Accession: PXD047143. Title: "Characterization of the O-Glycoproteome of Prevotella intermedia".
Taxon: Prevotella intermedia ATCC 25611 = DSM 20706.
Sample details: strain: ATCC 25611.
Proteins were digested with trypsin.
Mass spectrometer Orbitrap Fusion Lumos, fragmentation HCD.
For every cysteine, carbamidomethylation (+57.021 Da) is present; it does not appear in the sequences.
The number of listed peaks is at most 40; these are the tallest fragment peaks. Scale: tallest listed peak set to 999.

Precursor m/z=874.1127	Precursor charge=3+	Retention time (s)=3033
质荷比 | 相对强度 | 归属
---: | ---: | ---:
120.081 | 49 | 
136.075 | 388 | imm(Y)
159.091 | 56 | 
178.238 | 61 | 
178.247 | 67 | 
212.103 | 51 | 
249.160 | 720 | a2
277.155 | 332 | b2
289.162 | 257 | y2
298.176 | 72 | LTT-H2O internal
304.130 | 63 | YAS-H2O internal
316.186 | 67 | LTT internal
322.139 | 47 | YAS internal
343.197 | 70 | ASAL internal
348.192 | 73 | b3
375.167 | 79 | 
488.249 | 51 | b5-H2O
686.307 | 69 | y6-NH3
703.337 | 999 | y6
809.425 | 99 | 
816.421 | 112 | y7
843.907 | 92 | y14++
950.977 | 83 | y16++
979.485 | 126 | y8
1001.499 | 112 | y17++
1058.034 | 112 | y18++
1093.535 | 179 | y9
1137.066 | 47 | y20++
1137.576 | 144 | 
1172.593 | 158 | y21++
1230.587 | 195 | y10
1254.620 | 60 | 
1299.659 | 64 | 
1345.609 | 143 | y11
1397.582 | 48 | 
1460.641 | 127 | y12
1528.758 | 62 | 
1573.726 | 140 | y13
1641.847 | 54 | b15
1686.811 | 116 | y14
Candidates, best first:
- IYASALTTILLDDHNYIPTTDNR - 99%
Molecular formula: C116H182N30O39
Precursor error: -0.7 ppm
Intensity explained: 86%
Cleavages seen: 15 of 22
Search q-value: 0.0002
Precursor neutral mass: 2619.316 Da
Order not shown by the fragments: I1-Y2, S4-A5, T8-I9, P18-D21, N22-R23